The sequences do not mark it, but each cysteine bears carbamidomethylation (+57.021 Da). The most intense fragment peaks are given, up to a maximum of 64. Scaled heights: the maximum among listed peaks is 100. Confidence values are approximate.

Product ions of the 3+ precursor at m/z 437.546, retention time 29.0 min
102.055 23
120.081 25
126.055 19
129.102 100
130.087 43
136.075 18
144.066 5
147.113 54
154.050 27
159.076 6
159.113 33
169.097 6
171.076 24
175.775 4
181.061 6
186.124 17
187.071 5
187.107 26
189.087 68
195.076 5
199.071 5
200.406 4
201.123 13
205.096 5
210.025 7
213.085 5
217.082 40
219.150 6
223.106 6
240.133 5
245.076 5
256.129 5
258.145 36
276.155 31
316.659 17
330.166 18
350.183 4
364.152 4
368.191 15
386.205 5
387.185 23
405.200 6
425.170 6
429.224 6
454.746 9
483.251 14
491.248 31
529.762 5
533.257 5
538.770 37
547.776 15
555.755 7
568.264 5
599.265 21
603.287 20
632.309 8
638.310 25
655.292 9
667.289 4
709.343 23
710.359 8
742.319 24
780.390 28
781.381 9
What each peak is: y1 = 147.113; y2 = 276.155; y4 = 491.248; y5 = 638.310; y6 = 709.343; y7 = 780.390; y8(2+) = 454.746; y9(2+) = 483.251; y10(2+) = 547.776; b2 = 217.082; y1-18 = 129.102; y1-17 = 130.087; y2-18 = 258.145; y3-18 = 386.205; y3-17 = 387.185; y10-18(2+) = 538.770; y11-18(2+) = 603.287; b2-18 = 199.071; a2 = 189.087; int. EG-28 = 159.076; int. GK = 186.124; int. EG = 187.071; E immonium = 102.055; F immonium = 120.081
Candidate sequences:
  SEEGKAAFSQEK - secure, 99%
Modified residues: none; Chemical formula: C55H87N15O22; Bond coverage: 9 of 11; Species: Homo sapiens; Measured neutral mass: 1309.616 Da; Residues the ladder does not order: S1-E2, S9-Q10

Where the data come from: Sample origin: Homo sapiens. The sample: material: colorectal tissue, microdissected cells (FFPE); clinical group: adenoma. Protease for the digest: trypsin. The technique used to fragment the peptides was HCD.